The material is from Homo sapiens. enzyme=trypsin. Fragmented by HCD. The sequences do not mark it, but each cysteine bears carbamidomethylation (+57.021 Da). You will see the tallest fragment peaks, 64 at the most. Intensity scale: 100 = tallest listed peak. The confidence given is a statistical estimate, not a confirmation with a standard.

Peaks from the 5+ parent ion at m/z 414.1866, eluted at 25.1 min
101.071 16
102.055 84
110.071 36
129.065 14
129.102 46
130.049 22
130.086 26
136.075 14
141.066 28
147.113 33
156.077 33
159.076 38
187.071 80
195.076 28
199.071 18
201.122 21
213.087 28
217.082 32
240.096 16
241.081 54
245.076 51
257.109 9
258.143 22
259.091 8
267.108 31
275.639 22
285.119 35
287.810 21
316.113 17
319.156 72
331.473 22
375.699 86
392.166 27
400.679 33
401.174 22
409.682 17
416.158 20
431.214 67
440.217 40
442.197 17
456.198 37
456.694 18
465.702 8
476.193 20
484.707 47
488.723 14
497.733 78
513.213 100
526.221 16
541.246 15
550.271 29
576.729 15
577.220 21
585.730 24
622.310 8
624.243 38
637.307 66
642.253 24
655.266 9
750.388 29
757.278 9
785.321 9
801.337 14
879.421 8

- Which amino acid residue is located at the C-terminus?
  K, lysine.

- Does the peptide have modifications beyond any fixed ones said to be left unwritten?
  Negative.

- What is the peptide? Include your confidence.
  QEEEREQGSDEISHHEK (99%)

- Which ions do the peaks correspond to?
  375.699: y6²⁺; 102.055: imm(E); 497.733: y8²⁺; 319.156: y5²⁺; 431.214: y7-H2O²⁺; 637.307: y5; 241.081: b2-NH3; 245.076: int DE; 484.707: b8-H2O²⁺; 129.102: y1-H2O; 440.217: y7²⁺; 456.198: b7-H2O²⁺; 110.071: imm(H); 147.113: y1; 217.082: int DE-CO; 267.108: int HE; 550.271: y4; 750.388: y6; 392.166: b6-H2O²⁺; 130.086: y1-NH3; 585.730: b10-H2O²⁺; 401.174: b6²⁺; 275.639: y4²⁺; 258.143: y2-H2O; 201.122: int IS; 456.694: b7-NH3²⁺; 101.071: a1; 240.096: b2-H2O; 541.246: y9²⁺; 488.723: y8-H2O²⁺; 801.337: b6; 655.266: b5-NH3; 879.421: y7; 259.091: int EE

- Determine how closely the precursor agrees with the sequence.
  Theoretical m/z = 414.1860, thus error = +1.4 ppm.

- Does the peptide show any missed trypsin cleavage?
  The peptide has 1, after R5.

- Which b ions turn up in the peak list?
  b6.

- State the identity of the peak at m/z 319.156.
  m/z 319.156 is due to y5²⁺, that is, the last 5 residues (SHHEK), charge 2+.